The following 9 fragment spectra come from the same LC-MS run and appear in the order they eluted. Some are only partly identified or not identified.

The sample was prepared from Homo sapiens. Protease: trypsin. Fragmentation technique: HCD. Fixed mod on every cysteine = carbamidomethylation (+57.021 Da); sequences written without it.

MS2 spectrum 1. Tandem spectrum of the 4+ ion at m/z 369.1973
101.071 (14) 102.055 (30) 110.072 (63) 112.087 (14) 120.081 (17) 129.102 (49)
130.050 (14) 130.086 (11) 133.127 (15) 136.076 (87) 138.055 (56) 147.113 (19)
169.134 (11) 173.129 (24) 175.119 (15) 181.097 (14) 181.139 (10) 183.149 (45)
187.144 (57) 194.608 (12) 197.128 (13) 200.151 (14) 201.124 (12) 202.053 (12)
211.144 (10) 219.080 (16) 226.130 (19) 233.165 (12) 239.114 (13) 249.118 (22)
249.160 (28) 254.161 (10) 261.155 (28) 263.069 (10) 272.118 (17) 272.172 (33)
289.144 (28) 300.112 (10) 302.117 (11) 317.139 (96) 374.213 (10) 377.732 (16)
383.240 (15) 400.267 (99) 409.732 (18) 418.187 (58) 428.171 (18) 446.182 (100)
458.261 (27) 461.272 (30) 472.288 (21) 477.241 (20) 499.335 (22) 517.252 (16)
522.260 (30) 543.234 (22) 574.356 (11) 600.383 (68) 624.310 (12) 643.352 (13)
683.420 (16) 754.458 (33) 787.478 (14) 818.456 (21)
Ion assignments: 147.113 -> y1+, 400.267 -> y3+, 499.335 -> y4+, 600.383 -> y5+, 374.213 -> y6++, 818.456 -> y7+, 409.732 -> y7++, 317.139 -> b2+, 446.182 -> b3+, 543.234 -> b4+, 272.118 -> b4++, 129.102 -> y1-H2O+, 130.086 -> y1-NH3+, 383.240 -> y3-NH3+, 683.420 -> y6-CH4SO+, 754.458 -> y7-CH4SO+, 377.732 -> y7-CH4SO++, 300.112 -> b2-NH3+, 428.171 -> b3-H2O+, 289.144 -> a2+, 418.187 -> a3+, 102.055 -> immonium E, 112.087 -> immonium R-NH3
ID: RCEPIAM[Oxidation]TVPRK, confident, 99%
Error: +0.6 ppm; Observed mass: 1472.760 Da

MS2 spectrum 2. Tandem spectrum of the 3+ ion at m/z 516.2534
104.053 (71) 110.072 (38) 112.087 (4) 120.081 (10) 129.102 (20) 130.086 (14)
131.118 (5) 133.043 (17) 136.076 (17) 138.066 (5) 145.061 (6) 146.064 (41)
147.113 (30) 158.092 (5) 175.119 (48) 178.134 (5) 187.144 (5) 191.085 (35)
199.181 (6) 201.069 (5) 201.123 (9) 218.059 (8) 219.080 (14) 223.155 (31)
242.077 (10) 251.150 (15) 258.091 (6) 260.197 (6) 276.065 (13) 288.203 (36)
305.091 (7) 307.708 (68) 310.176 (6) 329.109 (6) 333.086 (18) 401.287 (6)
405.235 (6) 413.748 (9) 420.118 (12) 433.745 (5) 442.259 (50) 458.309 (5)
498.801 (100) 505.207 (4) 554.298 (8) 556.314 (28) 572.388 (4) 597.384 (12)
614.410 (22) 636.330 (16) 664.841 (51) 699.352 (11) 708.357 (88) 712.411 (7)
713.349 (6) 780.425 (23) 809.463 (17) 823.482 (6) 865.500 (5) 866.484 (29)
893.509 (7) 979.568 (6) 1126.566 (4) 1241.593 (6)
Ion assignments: 175.119 -> y1+, 288.203 -> y2+, 401.287 -> y3+, 614.410 -> y5+, 307.708 -> y5++, 413.748 -> y7++, 442.259 -> y8++, 498.801 -> y9++, 556.314 -> y10++, 636.330 -> y11++, 664.841 -> y12++, 708.357 -> y13++, 219.080 -> b2+, 158.092 -> y1-NH3+, 597.384 -> y5-NH3+, 712.411 -> y6-NH3+, 809.463 -> y7-NH3+, 405.235 -> y7-NH3++, 865.500 -> y8-H2O+, 866.484 -> y8-NH3+, 433.745 -> y8-NH3++, 979.568 -> y9-NH3+, 699.352 -> y13-H2O++, 201.069 -> b2-H2O+, 258.091 -> b3-H2O+, 191.085 -> a2+, 145.061 -> SG internal, 218.059 -> GC internal, 276.065 -> CD internal, 305.091 -> SGC internal, 333.086 -> GCD internal, 420.118 -> SGCD internal, 104.053 -> immonium M, 112.087 -> immonium R-NH3, 133.043 -> immonium C(cam)
ID: MSGCDLGPDGRLLR, confident, 99%
Error: -0.5 ppm; Observed mass: 1545.738 Da

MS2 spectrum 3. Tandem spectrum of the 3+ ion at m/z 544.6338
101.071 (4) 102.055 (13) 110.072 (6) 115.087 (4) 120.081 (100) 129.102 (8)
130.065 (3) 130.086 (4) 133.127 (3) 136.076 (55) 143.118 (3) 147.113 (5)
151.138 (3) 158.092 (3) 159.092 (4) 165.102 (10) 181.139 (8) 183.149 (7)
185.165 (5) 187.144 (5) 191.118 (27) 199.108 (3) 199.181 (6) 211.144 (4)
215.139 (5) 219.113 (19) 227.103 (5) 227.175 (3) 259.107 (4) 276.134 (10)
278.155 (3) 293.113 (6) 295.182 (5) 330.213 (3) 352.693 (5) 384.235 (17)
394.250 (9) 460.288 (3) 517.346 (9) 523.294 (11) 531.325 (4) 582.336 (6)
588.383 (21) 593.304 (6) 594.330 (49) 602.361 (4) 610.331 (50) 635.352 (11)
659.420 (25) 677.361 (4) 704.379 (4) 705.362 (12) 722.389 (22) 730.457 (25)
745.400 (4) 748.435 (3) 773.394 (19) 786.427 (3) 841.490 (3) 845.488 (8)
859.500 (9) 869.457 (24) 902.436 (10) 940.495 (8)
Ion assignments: 147.113 -> y1+, 517.346 -> y4+, 588.383 -> y5+, 659.420 -> y6+, 330.213 -> y6++, 730.457 -> y7+, 859.500 -> y8+, 384.235 -> b3+, 610.331 -> b5+, 773.394 -> b6+, 902.436 -> b7+, 129.102 -> y1-H2O+, 130.086 -> y1-NH3+, 841.490 -> y8-H2O+, 593.304 -> b5-NH3+, 582.336 -> a5+, 745.400 -> a6+, 102.055 -> immonium E, 136.076 -> immonium Y
ID: [Carbamyl]-RLAPEYEAAATRLK, confident, 99%
Error: +0.3 ppm; Observed mass: 1630.880 Da

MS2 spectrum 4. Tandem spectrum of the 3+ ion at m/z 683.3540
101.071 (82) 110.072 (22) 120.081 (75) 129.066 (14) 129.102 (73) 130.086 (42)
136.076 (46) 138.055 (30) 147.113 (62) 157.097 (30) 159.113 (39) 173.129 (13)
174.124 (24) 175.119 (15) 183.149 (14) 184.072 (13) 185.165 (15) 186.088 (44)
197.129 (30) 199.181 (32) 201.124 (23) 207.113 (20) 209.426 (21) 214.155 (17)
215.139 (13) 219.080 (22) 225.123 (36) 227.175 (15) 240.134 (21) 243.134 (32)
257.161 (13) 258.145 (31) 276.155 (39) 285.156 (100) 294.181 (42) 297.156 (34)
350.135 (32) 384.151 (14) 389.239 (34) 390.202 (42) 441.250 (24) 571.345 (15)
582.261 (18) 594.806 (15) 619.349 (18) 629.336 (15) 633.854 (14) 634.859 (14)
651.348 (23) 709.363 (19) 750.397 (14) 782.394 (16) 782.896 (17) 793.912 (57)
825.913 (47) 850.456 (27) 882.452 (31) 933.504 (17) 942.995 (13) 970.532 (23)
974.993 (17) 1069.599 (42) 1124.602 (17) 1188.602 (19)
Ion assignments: 147.113 -> y1+, 276.155 -> y2+, 389.239 -> y3+, 1188.602 -> y10+, 594.806 -> y10++, 651.348 -> y11++, 782.394 -> y13++, 825.913 -> y14++, 882.452 -> y15++, 974.993 -> y17++, 157.097 -> b2+, 285.156 -> b3+, 130.086 -> y1-NH3+, 258.145 -> y2-H2O+, 571.345 -> y5-CH4SO+, 1124.602 -> y10-CH4SO+, 619.349 -> y11-CH4SO++, 750.397 -> y13-CH4SO++, 793.912 -> y14-CH4SO++, 850.456 -> y15-CH4SO++, 942.995 -> y17-CH4SO++, 129.102 -> a2+, 257.161 -> a3+, 350.135 -> SFD internal, 101.071 -> immonium Q, 120.081 -> immonium F, 782.896 -> y13++ isotope
ID: VGQISFDLPRQGDM[Oxidation]VLEK, confident, 99%
Error: -0.3 ppm; Observed mass: 2047.040 Da

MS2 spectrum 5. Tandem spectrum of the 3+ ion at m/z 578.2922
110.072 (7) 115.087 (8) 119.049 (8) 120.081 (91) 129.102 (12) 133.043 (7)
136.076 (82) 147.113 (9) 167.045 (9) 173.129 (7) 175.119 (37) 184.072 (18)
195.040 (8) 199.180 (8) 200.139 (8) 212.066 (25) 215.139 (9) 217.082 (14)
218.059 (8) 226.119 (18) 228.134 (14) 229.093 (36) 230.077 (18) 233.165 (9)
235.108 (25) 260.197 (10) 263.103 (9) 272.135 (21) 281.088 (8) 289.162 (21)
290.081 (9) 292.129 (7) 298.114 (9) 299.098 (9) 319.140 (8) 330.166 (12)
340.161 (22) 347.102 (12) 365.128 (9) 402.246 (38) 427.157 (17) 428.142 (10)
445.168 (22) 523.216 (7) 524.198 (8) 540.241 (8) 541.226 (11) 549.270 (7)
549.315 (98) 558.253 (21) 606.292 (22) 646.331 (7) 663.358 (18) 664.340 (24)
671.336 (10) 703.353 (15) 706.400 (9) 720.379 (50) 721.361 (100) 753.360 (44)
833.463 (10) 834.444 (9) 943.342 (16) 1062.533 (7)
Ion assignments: 175.119 -> y1+, 289.162 -> y2+, 402.246 -> y3+, 549.315 -> y4+, 663.358 -> y5+, 720.379 -> y6+, 833.463 -> y7+, 1062.533 -> y9+, 229.093 -> b2+, 445.168 -> b4+, 558.253 -> b5+, 671.336 -> b6+, 272.135 -> y2-NH3+, 646.331 -> y5-NH3+, 703.353 -> y6-NH3+, 212.066 -> b2-NH3+, 298.114 -> b3-H2O+, 299.098 -> b3-NH3+, 427.157 -> b4-H2O+, 428.142 -> b4-NH3+, 540.241 -> b5-H2O+, 541.226 -> b5-NH3+, 200.139 -> NL-CO internal, 217.082 -> SE internal, 228.134 -> NL internal, 230.077 -> N[Deamidated]N internal, 319.140 -> GNF internal, 330.166 -> SEL internal, 120.081 -> immonium F
ID: NNSELLN[Deamidated]NLGNFINR, tentative, 50%; NNSELLNN[Deamidated]LGNFINR, tentative, 40%; NNSELLNNLGN[Deamidated]FINR, doubtful, 10%
Observed mass: 1731.855 Da

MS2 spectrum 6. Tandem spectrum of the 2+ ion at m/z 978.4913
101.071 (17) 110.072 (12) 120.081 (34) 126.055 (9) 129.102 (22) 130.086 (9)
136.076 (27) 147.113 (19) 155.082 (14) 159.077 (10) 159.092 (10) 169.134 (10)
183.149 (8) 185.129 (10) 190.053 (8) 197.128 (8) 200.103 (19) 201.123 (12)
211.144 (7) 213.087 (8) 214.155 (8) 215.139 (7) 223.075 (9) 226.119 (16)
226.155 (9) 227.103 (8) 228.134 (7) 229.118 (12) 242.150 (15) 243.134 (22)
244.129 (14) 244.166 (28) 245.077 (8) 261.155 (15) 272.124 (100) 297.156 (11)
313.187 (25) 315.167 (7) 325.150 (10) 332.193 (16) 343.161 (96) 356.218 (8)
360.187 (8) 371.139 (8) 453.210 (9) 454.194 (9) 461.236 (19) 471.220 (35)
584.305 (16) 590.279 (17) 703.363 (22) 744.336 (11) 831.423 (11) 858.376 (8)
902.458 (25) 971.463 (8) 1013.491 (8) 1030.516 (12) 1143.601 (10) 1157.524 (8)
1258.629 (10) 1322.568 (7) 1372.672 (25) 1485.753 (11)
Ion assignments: 147.113 -> y1+, 261.155 -> y2+, 332.193 -> y3+, 461.236 -> y4+, 590.279 -> y5+, 703.363 -> y6+, 831.423 -> y7+, 902.458 -> y8+, 1030.516 -> y9+, 1143.601 -> y10+, 1258.629 -> y11+, 1372.672 -> y12+, 1485.753 -> y13+, 272.124 -> b2+, 343.161 -> b3+, 471.220 -> b4+, 584.305 -> b5+, 129.102 -> y1-H2O+, 130.086 -> y1-NH3+, 1013.491 -> y9-NH3+, 325.150 -> b3-H2O+, 453.210 -> b4-H2O+, 454.194 -> b4-NH3+, 244.129 -> a2+, 315.167 -> a3+, 185.129 -> LA internal, 200.103 -> AQ internal, 201.123 -> DL-CO internal, 214.155 -> QI-CO internal, 215.139 -> LE-CO internal, 228.134 -> IN internal, 229.118 -> DL internal, 242.150 -> QI internal, 243.134 -> LE internal, 313.187 -> LAQ internal, 101.071 -> immonium Q
ID: [Carbamyl]-DLAQINDLQAQLEEANK, confident, 99%
Error: +4.3 ppm; Observed mass: 1954.968 Da

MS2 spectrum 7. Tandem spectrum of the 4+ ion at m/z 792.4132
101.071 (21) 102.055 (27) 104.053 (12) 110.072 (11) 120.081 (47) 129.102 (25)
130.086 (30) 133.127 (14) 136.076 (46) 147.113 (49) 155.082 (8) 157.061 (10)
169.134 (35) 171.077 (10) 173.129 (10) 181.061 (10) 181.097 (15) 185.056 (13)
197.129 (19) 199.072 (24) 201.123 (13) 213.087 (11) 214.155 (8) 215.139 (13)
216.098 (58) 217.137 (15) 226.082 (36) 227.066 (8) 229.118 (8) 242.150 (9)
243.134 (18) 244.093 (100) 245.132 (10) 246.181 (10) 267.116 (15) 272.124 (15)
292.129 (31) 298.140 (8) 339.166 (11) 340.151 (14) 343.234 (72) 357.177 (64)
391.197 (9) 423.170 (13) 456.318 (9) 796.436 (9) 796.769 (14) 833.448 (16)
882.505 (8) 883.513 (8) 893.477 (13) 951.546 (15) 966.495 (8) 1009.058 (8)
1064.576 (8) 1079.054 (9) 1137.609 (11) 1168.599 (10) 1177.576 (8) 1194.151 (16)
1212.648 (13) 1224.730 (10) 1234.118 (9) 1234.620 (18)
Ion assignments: 147.113 -> y1+, 246.181 -> y2+, 343.234 -> y3+, 456.318 -> y4+, 1224.730 -> y10+, 951.546 -> y16++, 1009.058 -> y17++, 1137.609 -> y19++, 1194.151 -> y20++, 796.436 -> y20+++, 893.477 -> y22+++, 244.093 -> b2+, 357.177 -> b3+, 129.102 -> y1-H2O+, 130.086 -> y1-NH3+, 1064.576 -> y18-NH3++, 226.082 -> b2-H2O+, 227.066 -> b2-NH3+, 339.166 -> b3-H2O+, 340.151 -> b3-NH3+, 216.098 -> a2+, 169.134 -> PV-CO internal, 197.129 -> PV internal, 201.123 -> DL-CO internal, 214.155 -> QL-CO internal, 215.139 -> EL-CO internal, 217.137 -> LM-CO internal, 229.118 -> DL internal, 242.150 -> QL internal, 243.134 -> EL internal, 245.132 -> LM internal, 292.129 -> YQ internal, 423.170 -> MYQ internal, 101.071 -> immonium Q, 102.055 -> immonium E, 104.053 -> immonium M, 110.072 -> immonium H, 136.076 -> immonium Y, 796.769 -> y20+++ isotope
ID: NELMYQLEQDHDLQAILQERELLPVK selected as M+1, fairly confident, 90%
Observed mass: 3165.624 Da (M+1 peak)

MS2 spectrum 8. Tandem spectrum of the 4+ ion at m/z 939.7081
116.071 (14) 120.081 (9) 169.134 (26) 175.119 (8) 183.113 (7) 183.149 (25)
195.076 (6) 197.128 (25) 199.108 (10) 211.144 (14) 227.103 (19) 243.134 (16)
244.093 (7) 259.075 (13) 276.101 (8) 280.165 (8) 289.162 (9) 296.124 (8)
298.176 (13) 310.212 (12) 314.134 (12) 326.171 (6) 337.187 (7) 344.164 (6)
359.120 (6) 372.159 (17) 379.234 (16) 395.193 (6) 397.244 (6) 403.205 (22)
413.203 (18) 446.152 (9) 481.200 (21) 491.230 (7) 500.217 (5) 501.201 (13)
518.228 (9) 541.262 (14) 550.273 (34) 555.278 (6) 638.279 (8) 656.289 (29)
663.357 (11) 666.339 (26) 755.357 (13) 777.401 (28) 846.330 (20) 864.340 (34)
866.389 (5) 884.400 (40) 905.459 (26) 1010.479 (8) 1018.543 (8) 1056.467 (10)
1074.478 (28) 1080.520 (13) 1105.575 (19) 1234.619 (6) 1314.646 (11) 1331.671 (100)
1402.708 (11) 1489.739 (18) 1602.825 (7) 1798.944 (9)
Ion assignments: 175.119 -> y1+, 289.162 -> y2+, 403.205 -> y3+, 550.273 -> y4+, 663.357 -> y5+, 777.401 -> y6+, 905.459 -> y7+, 1018.543 -> y8+, 1105.575 -> y9+, 1234.619 -> y10+, 1331.671 -> y11+, 666.339 -> y11++, 1402.708 -> y12+, 1489.739 -> y13+, 1602.825 -> y14+, 1798.944 -> y16+, 276.101 -> b2+, 518.228 -> b4+, 864.340 -> b8+, 1074.478 -> b10+, 1314.646 -> y11-NH3+, 259.075 -> b2-NH3+, 372.159 -> b3-NH3+, 500.217 -> b4-H2O+, 501.201 -> b4-NH3+, 541.262 -> b5-CH4SO+, 846.330 -> b8-H2O+, 1010.479 -> b10-CH4SO+, 1056.467 -> b10-H2O+, 169.134 -> PV-CO internal, 183.149 -> PL-CO internal, 197.128 -> PV internal, 199.108 -> EP-CO internal, 211.144 -> PL internal, 227.103 -> EP internal, 243.134 -> LE internal, 244.093 -> DQ internal, 280.165 -> PLS-H2O internal, 296.124 -> PES-H2O internal, 298.176 -> PLS internal, 310.212 -> PVL internal, 314.134 -> PES internal, 326.171 -> DPL internal, 359.120 -> DQD internal, 397.244 -> PVLS internal, 413.203 -> PLSD internal, 446.152 -> SDQD internal, 555.278 -> PESLQ internal, 656.289 -> PLSDQD internal, 120.081 -> immonium F
ID: QM[Oxidation]LESSGDPLPLSDQDVEPVLSAPESLQNLFNNR, confident, 99%
Error: +1.0 ppm; Observed mass: 3754.803 Da

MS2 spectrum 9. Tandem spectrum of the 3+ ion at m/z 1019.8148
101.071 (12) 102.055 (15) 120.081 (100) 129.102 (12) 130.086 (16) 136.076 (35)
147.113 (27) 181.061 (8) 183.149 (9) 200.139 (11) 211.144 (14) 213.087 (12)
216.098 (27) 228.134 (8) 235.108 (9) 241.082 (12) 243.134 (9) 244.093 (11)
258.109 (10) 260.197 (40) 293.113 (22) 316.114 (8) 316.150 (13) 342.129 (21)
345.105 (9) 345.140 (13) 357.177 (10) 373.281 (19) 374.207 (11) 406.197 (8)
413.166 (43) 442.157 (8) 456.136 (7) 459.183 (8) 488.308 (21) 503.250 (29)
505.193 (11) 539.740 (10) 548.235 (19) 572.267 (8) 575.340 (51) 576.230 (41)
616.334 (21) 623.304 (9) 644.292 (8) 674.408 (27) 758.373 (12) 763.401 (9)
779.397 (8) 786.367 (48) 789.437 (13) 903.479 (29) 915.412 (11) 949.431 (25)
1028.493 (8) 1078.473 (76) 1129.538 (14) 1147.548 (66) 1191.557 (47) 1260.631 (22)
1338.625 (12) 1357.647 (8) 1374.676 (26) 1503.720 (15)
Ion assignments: 147.113 -> y1+, 260.197 -> y2+, 373.281 -> y3+, 488.308 -> y4+, 575.340 -> y5+, 674.408 -> y6+, 789.437 -> y7+, 903.479 -> y8+, 1147.548 -> y10+, 1260.631 -> y11+, 1374.676 -> y12+, 1503.720 -> y13+, 505.193 -> b4+, 576.230 -> b5+, 786.367 -> b7+, 949.431 -> b8+, 1078.473 -> b9+, 1191.557 -> b10+, 1338.625 -> b11+, 129.102 -> y1-H2O+, 130.086 -> y1-NH3+, 1129.538 -> y10-H2O+, 1357.647 -> y12-NH3+, 548.235 -> a5+, 758.373 -> a7+, 183.149 -> PL-CO internal, 200.139 -> NL-CO internal, 211.144 -> PL internal, 213.087 -> PD internal, 216.098 -> SQ internal, 228.134 -> NL internal, 235.108 -> FS internal, 243.134 -> EI internal, 244.093 -> EN internal, 258.109 -> QE internal, 293.113 -> YE internal, 316.114 -> DEA internal, 316.150 -> SDI internal, 342.129 -> PDE internal, 345.105 -> DND internal, 345.140 -> SQE internal, 357.177 -> ENL internal, 374.207 -> PLY internal, 406.197 -> LYE internal, 413.166 -> PDEA internal, 459.183 -> SQEN internal, 503.250 -> PLYE internal, 616.334 -> PLYEI internal, 623.304 -> PDEAPL internal, 763.401 -> PLYEIF internal, 101.071 -> immonium Q, 102.055 -> immonium E, 120.081 -> immonium F, 136.076 -> immonium Y
ID: YPDEAPLYEIFSQENLEDNDVSDILK selected as M+1, fairly confident, 90%
Observed mass: 3056.423 Da (M+1 peak)